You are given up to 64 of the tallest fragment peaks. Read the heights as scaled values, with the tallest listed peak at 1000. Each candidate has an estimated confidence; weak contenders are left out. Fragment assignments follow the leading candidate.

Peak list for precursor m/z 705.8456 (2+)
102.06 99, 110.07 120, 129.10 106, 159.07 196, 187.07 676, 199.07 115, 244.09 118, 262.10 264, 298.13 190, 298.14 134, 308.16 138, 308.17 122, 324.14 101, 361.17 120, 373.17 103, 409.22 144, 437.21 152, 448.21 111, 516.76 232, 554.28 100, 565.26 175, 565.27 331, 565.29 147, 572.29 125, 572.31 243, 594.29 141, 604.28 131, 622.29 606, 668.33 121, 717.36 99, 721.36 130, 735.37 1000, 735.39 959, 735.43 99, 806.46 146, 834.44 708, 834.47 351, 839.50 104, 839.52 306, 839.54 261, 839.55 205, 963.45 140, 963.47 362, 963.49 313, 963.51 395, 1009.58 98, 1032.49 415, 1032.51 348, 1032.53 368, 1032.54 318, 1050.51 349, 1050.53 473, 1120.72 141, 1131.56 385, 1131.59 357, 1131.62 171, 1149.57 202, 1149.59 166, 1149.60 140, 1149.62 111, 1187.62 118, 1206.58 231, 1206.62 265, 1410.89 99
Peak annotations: 262.10 -> y3 +GEG; 361.17 -> y4 +V; 448.21 -> y5 +S; 308.17 -> b3 +LGH; 437.21 -> b4 +E; 565.27 -> b6 +GA; 622.29 -> b7 +G; 735.37 -> b8 +I; 834.44 -> b9 +V; 963.49 -> b10 +E; 1050.53 -> b11 +S; 1149.59 -> b12 +V; 1206.62 -> b13 +G; 668.33 -> b14++ +E; 187.07 -> y2-H2O; 244.09 -> y3-H2O; 604.28 -> b7-H2O; 717.36 -> b8-H2O; 1032.51 -> b11-H2O; 516.76 -> b11-H2O++; 1131.59 -> b12-H2O; 409.22 -> a4; 806.46 -> a9; 373.17 -> internal ESVG; 102.06 -> E immonium; 110.07 -> H immonium
Potential peptides:
  LGHEGAGIVESVGEG 0.99
Molecular formula: C59H95N17O23
Explained intensity: 47%
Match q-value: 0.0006
Protein: Alcohol dehydrogenase class-3 (ADH5, P11766)
Position in protein: 65-79

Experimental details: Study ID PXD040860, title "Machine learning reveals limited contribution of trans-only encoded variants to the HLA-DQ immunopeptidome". Sampled organism(s): Homo sapiens. Data were acquired on peptides that had not been treated with a protease. Acquisition was done on TripleTOF 5600.